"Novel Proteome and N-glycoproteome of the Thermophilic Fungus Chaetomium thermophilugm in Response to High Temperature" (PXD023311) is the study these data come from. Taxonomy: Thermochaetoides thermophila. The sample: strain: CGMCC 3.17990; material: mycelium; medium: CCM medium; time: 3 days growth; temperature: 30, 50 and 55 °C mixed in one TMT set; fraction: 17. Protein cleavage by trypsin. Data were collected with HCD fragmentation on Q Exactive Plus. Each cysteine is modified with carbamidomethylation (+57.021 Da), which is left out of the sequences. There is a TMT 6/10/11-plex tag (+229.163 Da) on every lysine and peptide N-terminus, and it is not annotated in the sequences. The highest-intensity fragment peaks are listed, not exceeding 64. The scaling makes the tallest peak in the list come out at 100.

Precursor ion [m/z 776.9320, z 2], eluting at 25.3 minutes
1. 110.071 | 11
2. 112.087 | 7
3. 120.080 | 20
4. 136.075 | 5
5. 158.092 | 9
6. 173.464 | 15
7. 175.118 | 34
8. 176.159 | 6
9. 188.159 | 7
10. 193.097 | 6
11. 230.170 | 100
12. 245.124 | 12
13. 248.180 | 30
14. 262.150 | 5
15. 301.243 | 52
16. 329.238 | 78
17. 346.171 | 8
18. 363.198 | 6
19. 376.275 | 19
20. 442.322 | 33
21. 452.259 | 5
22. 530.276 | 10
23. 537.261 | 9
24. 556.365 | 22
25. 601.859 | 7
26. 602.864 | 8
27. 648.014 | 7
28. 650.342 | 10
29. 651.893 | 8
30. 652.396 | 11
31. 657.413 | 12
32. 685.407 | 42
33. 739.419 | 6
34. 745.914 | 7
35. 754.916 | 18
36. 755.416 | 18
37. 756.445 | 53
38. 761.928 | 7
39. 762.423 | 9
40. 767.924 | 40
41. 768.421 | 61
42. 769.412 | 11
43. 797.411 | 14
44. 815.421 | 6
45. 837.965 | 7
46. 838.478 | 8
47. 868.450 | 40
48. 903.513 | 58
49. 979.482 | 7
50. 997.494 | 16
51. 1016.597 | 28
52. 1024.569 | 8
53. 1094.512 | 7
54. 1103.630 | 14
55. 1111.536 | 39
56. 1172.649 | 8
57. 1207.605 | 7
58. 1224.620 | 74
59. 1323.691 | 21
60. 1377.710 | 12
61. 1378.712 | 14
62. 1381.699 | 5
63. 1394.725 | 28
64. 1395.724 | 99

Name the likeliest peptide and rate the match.
VLNEAFLSSTSR (99%)

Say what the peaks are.
whole tag	230.170
b(1)	329.238
y(11)	1224.620
parent-NH3(2+)	768.421
b(6)	903.513
b(5)	756.445
a(1)	301.243
b(4)	685.407
y(8)	868.450
parent-H2O(2+)	767.924
y(10)	1111.536
y(1)	175.118
b(2)	442.322
b(7)	1016.597
b(3)	556.365
imm. F	120.080
y(9)	997.494
b(8)	1103.630
y(7)	797.411
a(4)	657.413
y(2)-NH3	245.124
y(6)	650.342
y(5)	537.261
y(1)-NH3	158.092
y(3)-NH3	346.171
b(9)-H2O	1172.649
y(9)-H2O	979.482
y(10)-NH3	1094.512
imm. R-NH3	112.087
b(5)-NH3	739.419
y(3)	363.198
y(2)	262.150

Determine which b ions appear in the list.
b1, b2, b3, b4, b5, b6, b7 and b8.

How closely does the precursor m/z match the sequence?
Compared with the calculated m/z (776.9303), the error amounts to +2.2 ppm.